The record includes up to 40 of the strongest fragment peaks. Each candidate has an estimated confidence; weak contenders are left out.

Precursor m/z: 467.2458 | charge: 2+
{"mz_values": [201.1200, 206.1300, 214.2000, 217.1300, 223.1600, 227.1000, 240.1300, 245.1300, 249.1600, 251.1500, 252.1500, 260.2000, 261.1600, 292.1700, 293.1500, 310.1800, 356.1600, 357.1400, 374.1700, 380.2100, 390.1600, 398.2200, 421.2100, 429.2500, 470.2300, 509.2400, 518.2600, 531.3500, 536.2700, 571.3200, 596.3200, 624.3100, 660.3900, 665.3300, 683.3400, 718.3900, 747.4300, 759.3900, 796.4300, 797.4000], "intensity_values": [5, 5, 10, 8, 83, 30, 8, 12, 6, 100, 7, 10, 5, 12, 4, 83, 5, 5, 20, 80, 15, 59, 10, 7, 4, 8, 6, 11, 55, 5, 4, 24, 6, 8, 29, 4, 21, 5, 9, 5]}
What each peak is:
y(2)	310.1800
y(4)	536.2700
y(5)	683.3400
y(6)	796.4300
b(2)	251.1500
b(3)	398.2200
b(5)	624.3100
y(2)-NH3	293.1500
y(3)-H2O	421.2100
y(4)-H2O	518.2600
y(5)-H2O	665.3300
b(3)-H2O	380.2100
a(5)	596.3200
int FP	245.1300
int LF	261.1600
int FPE-H2O	356.1600
int FPE	374.1700
Top hit: HLFPEYK
Reliability: 95%
Matched intensity: 65%
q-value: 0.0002
Neutral mass: 932.477 Da
Termini: one end was not made by the enzyme
Stretches of unproven order: P4-E5, Y6-K7

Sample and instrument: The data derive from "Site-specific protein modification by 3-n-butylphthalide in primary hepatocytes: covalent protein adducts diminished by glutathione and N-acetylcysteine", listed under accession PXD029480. Sampled organism(s): Rattus norvegicus. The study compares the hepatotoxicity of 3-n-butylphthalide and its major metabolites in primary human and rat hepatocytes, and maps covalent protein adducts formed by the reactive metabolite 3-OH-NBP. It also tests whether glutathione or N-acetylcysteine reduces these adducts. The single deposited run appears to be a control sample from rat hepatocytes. For digestion, trypsin was used. Acquired on Q Exactive HF-X.